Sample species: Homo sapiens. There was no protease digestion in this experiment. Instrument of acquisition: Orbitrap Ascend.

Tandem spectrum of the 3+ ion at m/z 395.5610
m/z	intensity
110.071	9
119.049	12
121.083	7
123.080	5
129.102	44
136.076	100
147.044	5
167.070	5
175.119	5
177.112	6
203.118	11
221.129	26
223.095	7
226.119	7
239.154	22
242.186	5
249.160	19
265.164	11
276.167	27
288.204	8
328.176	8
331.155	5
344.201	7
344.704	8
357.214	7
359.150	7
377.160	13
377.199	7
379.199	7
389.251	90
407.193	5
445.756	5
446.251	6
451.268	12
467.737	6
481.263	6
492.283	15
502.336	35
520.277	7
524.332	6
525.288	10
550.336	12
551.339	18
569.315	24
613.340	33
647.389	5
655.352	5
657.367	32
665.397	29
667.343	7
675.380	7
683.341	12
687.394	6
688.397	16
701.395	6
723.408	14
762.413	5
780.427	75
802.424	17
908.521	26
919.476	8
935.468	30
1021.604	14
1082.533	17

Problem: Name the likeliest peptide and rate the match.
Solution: YLKDYLTRL [firm, 99%]

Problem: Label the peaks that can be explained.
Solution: {"imm(Y)": 136.08, "LK internal": 242.19, "a2": 249.16, "y2": 288.20, "LKD internal": 357.21, "y3": 389.25, "KDY internal": 407.19, "y7-H2O²⁺": 445.76, "y7-NH3²⁺": 446.25, "a4": 492.28, "y4": 502.34, "b4": 520.28, "y5-H2O": 647.39, "y5": 665.40, "b5": 683.34, "y6-H2O": 762.41, "y6": 780.43, "y7": 908.52, "y8": 1021.60}
Probably co-isolated: TFMDHVLRY (3+, m/z 394.53): y3 451.27, y4 550.34, y5 687.39, y6 802.42